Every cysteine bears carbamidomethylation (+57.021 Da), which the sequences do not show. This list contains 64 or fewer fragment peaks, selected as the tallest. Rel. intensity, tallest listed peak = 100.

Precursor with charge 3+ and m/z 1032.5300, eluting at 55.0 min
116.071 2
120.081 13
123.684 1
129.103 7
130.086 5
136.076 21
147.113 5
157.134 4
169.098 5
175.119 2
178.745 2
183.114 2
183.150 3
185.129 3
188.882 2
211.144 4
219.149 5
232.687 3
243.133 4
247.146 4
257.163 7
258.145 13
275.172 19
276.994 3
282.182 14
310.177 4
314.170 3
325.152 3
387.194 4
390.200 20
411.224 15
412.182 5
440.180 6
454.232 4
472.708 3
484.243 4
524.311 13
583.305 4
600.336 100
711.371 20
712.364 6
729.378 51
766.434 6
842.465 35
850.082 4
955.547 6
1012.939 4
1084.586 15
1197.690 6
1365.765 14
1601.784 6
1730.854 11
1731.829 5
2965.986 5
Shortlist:
#1 IASTTVETTDPEKEVEPALELLEPIDQK	good, 90%
Modified residues: none | Chemical formula: C135H223N31O51 | Share of listed intensity explained: 77% | From protein: Rab GDP dissociation inhibitor alpha (GDI1, P31150) | Residues: 352-379 | Neutral mass: 3094.568 Da | Stretches of unproven order: I1-A2, S3-V15, P17-L19, P24-I25
Ion assignments: 129.103: y1-H2O+, 130.086: y1-NH3+, 147.113: y1+, 157.134: a2+, 169.098: int(PA), 183.150: int(PI-CO), 185.129: b2+, 211.144: int(PI), 243.133: int(LE), 257.163: y2-H2O+, 258.145: y2-NH3+, 275.172: y2+, 282.182: int(PAL), 314.170: int(ALE), 390.200: y3+, 411.224: int(EPAL), 454.232: int(PIDQ), 484.243: int(PEKE), 524.311: int(PALEL), 583.305: y5-NH3+, 600.336: y5+, 711.371: y6-H2O+, 729.378: y6+, 842.465: y7+, 955.547: y8+, 1084.586: y9+, 1365.765: y12+, 1601.784: b15+, 1730.854: b16+

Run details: Taxon: Homo sapiens. Fragmented by HCD.